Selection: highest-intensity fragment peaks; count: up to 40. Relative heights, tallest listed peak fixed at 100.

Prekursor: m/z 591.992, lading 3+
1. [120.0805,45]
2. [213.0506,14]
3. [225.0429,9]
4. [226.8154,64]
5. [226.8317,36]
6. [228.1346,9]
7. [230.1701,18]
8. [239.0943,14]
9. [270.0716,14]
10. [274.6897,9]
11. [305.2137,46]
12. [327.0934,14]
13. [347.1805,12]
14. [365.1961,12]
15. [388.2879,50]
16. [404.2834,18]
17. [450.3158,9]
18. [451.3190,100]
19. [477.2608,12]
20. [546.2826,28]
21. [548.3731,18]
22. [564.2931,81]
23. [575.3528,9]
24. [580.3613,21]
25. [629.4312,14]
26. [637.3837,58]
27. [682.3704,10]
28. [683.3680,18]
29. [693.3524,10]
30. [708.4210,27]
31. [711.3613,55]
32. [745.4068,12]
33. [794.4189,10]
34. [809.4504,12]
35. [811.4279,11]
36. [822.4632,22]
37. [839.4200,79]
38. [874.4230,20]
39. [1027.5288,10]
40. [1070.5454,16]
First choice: [TMTpro]-N[Deamidated]GSFQINAGEK[TMTpro]
Certainty: 95%
Mods: a TMTpro tag on the N-terminus, deamidation on N1 and a TMTpro tag on K11
Formula: C65[13C]14H126N16[15N]4O25
Intensity explained: 59%
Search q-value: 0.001
From protein: ABC transporter, ATP-binding protein (Bd1414, Q6MN48)
Position in protein: 19-29
Observed mass: 1772.954 Da
Order taken from the database: N1-G2
Peak identities: y1 = 451.3190, y2 = 580.3613, y3 = 637.3837, y4 = 708.4210, y5 = 822.4632, b2 = 477.2608, b3 = 564.2931, b4 = 711.3613, b5 = 839.4200, b3-H2O = 546.2826, b4-H2O = 693.3524, a4 = 683.3680, a5 = 811.4279, internal-IN = 228.1346, immonium F = 120.0805, cleaved tag = 305.2137

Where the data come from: The proteins underwent trypsin digestion. Source instrument: Orbitrap Fusion Lumos.